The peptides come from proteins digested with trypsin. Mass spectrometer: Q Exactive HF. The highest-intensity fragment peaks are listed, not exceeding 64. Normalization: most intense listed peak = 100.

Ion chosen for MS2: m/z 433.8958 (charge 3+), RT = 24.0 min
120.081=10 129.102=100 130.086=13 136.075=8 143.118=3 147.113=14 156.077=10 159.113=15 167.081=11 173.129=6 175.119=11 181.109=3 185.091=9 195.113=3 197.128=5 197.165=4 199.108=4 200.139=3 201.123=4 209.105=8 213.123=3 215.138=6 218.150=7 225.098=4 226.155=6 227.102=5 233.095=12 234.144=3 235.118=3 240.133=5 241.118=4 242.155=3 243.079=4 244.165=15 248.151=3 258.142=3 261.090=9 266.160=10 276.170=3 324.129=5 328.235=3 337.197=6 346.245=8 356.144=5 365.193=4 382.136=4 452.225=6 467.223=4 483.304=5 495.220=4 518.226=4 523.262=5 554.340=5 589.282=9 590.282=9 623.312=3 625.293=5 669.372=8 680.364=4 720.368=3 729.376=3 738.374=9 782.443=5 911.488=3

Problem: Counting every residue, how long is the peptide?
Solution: Peptide length = 11 residues.

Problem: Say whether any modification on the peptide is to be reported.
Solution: No, none.

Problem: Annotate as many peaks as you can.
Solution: 147.113 = y1+ +K, 218.150 = y2+ +A, 346.245 = y3+ +K, 483.304 = y4+ +H, 242.155 = y4++, 554.340 = y5+ +A, 669.372 = y6+ +D, 782.443 = y7+ +I, 911.488 = y8+ +E, 258.142 = b2+ +KE, 518.226 = b4+ +ME, 129.102 = y1-H2O+, 130.086 = y1-NH3+, 200.139 = y2-H2O+, 201.123 = y2-NH3+, 328.235 = y3-H2O+, 240.133 = b2-H2O+, 241.118 = b2-NH3+

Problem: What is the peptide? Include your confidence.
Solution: KEMEIDAHKAK 0.99

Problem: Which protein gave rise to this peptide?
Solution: Calcofluor white hypersensitive protein (ALT_1797, A0AAN4T7Y6, Aspergillus lentulus), residues 34 to 44; the same sequence is also encoded elsewhere (other genes: 2).

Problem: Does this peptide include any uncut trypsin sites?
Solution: Missed after K1 and K9; count 2.

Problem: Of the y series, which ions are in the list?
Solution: y1, y2, y3, y4, y5, y6, y7 and y8.